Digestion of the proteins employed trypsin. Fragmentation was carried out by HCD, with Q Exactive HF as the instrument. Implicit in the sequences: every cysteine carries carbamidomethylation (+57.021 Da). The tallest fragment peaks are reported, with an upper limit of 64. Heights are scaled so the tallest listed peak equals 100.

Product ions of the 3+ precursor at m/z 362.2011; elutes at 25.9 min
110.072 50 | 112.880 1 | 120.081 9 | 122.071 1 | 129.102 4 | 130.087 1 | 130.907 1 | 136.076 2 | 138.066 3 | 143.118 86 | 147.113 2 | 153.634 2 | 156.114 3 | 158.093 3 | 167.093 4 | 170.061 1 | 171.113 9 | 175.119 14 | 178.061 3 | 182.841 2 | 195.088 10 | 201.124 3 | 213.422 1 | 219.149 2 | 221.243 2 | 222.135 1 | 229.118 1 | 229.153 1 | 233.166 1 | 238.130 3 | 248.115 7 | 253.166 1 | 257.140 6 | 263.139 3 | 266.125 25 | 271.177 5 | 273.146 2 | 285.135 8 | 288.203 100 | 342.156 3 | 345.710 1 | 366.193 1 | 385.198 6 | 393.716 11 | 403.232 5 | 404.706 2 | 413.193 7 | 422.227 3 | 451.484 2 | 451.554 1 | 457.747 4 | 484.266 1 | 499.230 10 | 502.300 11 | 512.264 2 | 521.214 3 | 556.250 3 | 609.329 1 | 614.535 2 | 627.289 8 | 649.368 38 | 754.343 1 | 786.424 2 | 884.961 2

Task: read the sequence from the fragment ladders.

Precursor: m/z 362.2011; charge: 3+; neutral mass: 1083.581 Da.

The y-ion series, read from the C-terminus, with a start of 19.018 (water plus a proton):
y1 175.119: +156.101 = R
y2 288.203: +113.084 = L/I
y3 403.232: +115.029 = D
y4 502.300: +99.068 = V
y5 649.368: +147.068 = F
y6 786.424: +137.056 = H
Remaining mass between the last y ion and MH+: 298.16 = a gap (residues unknown)

Partial sequence: {298.16}HFVDLR. Mass does not tell L from I, so L stands for either.

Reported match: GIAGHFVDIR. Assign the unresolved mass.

GIAG weighs 298.164, for the gap of 298.16.
Its calculated mass is 1083.583 Da, and the precursor gives 1083.581.

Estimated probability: 99%
Fragment assignments:
mz,ion
175.12,y1
288.20,y2
403.23,y3
502.30,y4
649.37,y5
786.42,y6
393.72,y6++
422.23,y7++
457.75,y8++
171.11,b2
158.09,y1-NH3
271.18,y2-NH3
143.12,a2
167.09,internal GH-CO
195.09,internal GH
201.12,internal DI-CO
229.12,internal DI
257.14,internal HF-CO
266.13,internal AGH
285.14,internal HF
342.16,internal GHF
413.19,internal AGHF
499.23,internal HFVD
110.07,Imm-H
120.08,Imm-F